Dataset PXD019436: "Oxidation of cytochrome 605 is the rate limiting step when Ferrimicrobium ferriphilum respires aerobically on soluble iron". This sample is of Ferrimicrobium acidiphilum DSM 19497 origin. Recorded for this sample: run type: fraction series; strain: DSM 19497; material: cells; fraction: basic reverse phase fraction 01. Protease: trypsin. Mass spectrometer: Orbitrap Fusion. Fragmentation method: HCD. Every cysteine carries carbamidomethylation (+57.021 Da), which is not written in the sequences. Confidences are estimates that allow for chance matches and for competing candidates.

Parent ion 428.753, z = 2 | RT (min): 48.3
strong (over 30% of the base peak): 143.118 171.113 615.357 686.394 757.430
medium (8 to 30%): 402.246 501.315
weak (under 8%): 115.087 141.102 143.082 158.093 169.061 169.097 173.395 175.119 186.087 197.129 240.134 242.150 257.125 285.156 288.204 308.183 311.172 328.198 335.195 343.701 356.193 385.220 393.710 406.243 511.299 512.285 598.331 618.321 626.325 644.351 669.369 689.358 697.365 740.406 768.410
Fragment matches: y6 686.394, y7 757.430, b2 171.113, a2 143.118, y5 615.357, y4 501.315, y3 402.246, y1 175.119, y6-NH3 669.369, y2 288.204, int. AN 186.087, b3 242.150, y3-NH3 385.220, y5-NH3 598.331, int. AA 143.082, int. AA-CO 115.087, y7-NH3 740.406, b4 356.193, int. AAN 257.125, a4 328.198, y6^2 343.701, y5^2 308.183, int. ANV 285.156, y1-NH3 158.093
Proposed peptide: VAANVNLR
Match confidence: 99%
Modifications: none
Monoisotopic mass: 855.4926 Da
Intensity explained: 89%
Backbone bonds with an ion: 7 of 7
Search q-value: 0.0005
Protein: ATP synthase subunit c (atpE, A0A0D8FYN3)
Residues: 11-18
Organism: Ferrimicrobium acidiphilum
Measured neutral mass: 855.491 Da
Peptide ends: one end was not made by the enzyme
Order not fixed by the main ion series: none